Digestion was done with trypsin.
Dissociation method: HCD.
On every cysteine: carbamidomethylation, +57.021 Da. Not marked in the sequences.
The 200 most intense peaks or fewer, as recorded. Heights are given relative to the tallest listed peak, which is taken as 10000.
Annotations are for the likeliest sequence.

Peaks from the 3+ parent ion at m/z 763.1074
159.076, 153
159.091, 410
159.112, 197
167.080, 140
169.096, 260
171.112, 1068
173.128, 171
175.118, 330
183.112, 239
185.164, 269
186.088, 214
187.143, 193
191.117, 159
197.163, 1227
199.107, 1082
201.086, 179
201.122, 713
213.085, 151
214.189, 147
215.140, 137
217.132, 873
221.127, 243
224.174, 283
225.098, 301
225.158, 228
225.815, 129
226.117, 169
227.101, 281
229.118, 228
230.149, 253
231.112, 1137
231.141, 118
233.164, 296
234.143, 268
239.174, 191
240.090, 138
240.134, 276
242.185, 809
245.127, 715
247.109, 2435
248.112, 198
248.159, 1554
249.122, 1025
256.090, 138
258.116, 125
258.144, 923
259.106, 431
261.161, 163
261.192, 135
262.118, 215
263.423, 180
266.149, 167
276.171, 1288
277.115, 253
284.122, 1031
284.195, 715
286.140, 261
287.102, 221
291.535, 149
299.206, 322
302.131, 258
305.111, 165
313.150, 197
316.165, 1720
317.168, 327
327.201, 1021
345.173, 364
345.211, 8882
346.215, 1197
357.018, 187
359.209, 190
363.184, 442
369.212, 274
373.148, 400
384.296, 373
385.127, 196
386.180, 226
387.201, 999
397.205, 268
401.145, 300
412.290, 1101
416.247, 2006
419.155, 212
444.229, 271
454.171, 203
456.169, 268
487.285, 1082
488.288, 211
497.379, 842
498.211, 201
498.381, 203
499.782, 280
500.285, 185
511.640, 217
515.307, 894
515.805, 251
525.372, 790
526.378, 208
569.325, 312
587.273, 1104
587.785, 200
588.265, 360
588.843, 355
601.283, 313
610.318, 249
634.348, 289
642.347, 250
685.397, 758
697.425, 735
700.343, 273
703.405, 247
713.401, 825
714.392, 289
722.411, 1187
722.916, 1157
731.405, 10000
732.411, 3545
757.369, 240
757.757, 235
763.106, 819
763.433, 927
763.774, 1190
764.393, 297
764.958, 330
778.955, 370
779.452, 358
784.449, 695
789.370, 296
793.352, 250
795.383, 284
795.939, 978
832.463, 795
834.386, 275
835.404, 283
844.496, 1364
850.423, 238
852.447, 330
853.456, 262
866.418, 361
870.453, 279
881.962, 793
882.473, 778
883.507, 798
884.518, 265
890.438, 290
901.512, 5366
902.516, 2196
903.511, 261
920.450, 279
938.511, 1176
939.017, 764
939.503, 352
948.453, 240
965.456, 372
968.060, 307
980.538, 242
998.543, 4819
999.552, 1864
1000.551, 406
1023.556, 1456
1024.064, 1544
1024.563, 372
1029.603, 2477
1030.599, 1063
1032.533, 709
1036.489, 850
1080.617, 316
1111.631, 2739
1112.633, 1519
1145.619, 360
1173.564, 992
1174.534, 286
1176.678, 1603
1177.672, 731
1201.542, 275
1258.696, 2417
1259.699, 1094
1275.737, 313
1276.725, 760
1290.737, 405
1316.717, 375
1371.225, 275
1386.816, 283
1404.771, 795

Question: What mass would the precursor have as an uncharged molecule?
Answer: Neutral mass: 2286.300 Da; formula: (m/z − 1.00728) × 3.

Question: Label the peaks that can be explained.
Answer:
| m/z | ion |
|---|---|
| 248.159 | y2+ +TK |
| 345.211 | y3+ +P |
| 416.247 | y4+ +A |
| 487.285 | y5+ +A |
| 634.348 | y6+ +F |
| 731.405 | y7+ +P |
| 844.496 | y8+ +I |
| 901.512 | y9+ +G |
| 1029.603 | y10+ +K |
| 515.307 | y10++ |
| 1176.678 | y11+ +F |
| 588.843 | y11++ |
| 1404.771 | y13+ +DI |
| 795.939 | y15++ +SV |
| 881.962 | y17++ +GD |
| 938.511 | y18++ +L |
| 1023.556 | y20++ +GL |
| 242.185 | b2+ +KL |
| 299.206 | b3+ +G |
| 412.290 | b4+ +L |
| 525.372 | b5+ +L |
| 697.425 | b7+ +GD |
| 784.449 | b8+ +S |
| 883.507 | b9+ +V |
| 998.543 | b10+ +D |
| 499.782 | b10++ |
| 1111.631 | b11+ +I |
| 1258.696 | b12+ +F |
| 1386.816 | b13+ +K |
| 722.411 | b14++ +G |
| 778.955 | b15++ +I |
| 230.149 | y2-H2O+ |
| 327.201 | y3-H2O+ |
| 713.401 | y7-H2O+ |
| 714.392 | y7-NH3+ |
| 224.174 | b2-H2O+ |
| 225.158 | b2-NH3+ |
| 980.538 | b10-H2O+ |
| 685.397 | b13-NH3++ |
| 214.189 | a2+ |
| 384.296 | a4+ |
| 497.379 | a5+ |
| 763.106 | prec+++ |
| 169.096 | internal-AP |
| 171.112 | internal-LG |
| 199.107 | internal-PT |
| 201.122 | internal-DI-CO |
| 217.132 | internal-PF-CO |
| 229.118 | internal-DI |
| 240.134 | internal-AAP |
| 245.127 | internal-PF |
| 276.171 | internal-FK |
| 284.122 | internal-DSV-H2O |
| 284.195 | internal-LGL |
| 286.140 | internal-LGD |
| 302.131 | internal-DSV |
| 316.165 | internal-PFA |
| 387.201 | internal-PFAA |
| 317.168 | internal-PFA 13C |
| 346.215 | y3+ 13C |
| 488.288 | y5+ 13C |
| 498.381 | a5+ 13C |
| 500.285 | b10++ 13C |
| 515.805 | y10++ 13C |
| 526.378 | b5+ 13C |
| 722.916 | b14++ 13C |
| 732.411 | y7+ 13C |
| 763.433 | prec+++ 13C |
| 763.774 | prec+++ 13C2 |
| 779.452 | b15++ 13C |
| 884.518 | b9+ 13C |
| 902.516 | y9+ 13C |
| 939.017 | y18++ 13C |
| 999.552 | b10+ 13C |
| 1000.551 | b10+ 13C2 |
| 1024.064 | y20++ 13C |
| 1024.563 | y20++ 13C2 |
| 1030.599 | y10+ 13C |
| 1112.633 | b11+ 13C |
| 1177.672 | y11+ 13C |
| 1259.699 | b12+ 13C |

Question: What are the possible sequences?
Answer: KLGLLGDSVDIFKGIPFAAPTK
Match confidence: almost certain

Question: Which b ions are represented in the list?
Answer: b2, b3, b4, b5, b7, b8, b9, b10, b11, b12, b13, b14 and b15.

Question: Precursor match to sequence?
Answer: Since the calculated m/z is 763.1069, the error works out to +0.7 ppm.